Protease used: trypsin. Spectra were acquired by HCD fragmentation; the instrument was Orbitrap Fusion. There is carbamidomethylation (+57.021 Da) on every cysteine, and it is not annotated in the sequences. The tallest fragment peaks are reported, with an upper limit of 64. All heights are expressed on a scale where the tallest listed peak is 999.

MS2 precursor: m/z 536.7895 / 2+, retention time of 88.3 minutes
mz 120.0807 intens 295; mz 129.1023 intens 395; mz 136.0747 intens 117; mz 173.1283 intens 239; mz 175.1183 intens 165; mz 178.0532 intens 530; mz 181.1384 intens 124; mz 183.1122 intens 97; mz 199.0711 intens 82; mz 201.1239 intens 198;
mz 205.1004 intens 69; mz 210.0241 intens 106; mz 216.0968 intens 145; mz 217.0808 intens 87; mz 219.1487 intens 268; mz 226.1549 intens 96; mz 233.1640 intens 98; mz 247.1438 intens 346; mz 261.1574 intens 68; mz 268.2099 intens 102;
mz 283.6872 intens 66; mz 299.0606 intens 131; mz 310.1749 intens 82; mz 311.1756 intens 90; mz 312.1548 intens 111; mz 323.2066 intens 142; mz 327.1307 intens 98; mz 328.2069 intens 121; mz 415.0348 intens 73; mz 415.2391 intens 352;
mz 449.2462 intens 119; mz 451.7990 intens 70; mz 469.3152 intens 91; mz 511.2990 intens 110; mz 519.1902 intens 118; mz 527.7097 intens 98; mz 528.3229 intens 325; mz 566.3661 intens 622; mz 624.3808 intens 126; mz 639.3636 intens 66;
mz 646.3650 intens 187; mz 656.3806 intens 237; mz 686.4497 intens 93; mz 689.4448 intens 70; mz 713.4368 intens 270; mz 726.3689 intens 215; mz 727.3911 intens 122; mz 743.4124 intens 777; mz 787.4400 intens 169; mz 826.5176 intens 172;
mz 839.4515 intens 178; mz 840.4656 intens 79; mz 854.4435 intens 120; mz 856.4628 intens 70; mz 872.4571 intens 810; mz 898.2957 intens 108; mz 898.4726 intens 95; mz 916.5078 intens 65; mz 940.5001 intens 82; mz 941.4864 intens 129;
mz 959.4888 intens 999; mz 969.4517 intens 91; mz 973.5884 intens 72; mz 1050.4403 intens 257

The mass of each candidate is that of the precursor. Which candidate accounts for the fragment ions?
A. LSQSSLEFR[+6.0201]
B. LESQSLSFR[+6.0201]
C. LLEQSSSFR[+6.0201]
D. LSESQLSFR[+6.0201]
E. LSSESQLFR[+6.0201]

Chosen: D (LSESQLSFR[+6.0201]).

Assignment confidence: secure, 99%
Annotated peaks:
120.0807 F immonium
173.1283 a2
181.1384 y1
183.1122 b2-H2O
199.0711 int SE-H2O
201.1239 b2
216.0968 int SQ
217.0808 int SE
312.1548 b3-H2O
328.2069 y2
415.2391 y3
511.2990 y4-NH3
528.3229 y4
656.3806 y5
743.4124 y6
854.4435 y7-H2O
872.4571 y7
959.4888 y8